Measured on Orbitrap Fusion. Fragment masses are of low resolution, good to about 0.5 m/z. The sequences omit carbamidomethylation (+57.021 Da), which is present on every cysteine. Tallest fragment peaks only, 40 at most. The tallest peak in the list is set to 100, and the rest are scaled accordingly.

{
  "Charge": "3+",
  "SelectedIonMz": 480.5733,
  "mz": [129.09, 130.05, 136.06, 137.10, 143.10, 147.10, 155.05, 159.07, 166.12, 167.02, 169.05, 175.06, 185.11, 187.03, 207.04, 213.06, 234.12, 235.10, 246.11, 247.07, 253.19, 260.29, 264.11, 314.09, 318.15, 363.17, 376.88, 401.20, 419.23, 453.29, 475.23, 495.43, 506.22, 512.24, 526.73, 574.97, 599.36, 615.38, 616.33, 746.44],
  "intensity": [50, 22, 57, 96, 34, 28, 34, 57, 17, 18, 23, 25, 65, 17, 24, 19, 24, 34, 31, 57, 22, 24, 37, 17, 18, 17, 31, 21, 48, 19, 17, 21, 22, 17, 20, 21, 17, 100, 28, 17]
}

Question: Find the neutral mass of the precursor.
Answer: 1438.698 Da, found by subtracting 1.00728 from the m/z and multiplying the difference by 3.

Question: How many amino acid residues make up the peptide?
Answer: A total of 12 residues.

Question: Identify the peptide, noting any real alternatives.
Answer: QYPDSPHPVPHR[+10.0083], 99%

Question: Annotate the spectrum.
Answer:
  185.11 y1
  419.23 y3
  615.38 y5
  376.88 y6^2
  526.73 y9^2
  574.97 y10^2
  167.02 y1-18
  401.20 y3-18
  264.11 a2
  136.06 Imm-Y
  616.33 y5 isotope

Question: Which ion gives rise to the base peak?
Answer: The identity of the m/z 615.38 peak is y5: the last 5 residues (PVPHR), charge 1+.